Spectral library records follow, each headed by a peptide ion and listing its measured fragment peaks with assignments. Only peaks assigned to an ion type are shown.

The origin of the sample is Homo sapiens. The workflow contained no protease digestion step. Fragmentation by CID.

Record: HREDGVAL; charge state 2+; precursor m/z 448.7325
132.101 1 y1
203.139 11 y2
294.167 2 b2
298.132 1 b5 2+
338.661 1 b6-H2O 2+
347.666 25 b6 2+
374.180 5 b7-H2O 2+
383.185 100 b7 2+
538.237 6 b4
595.258 2 b5
694.326 33 b6
759.400 2 y7
765.363 11 b7
Probability correct: 0.99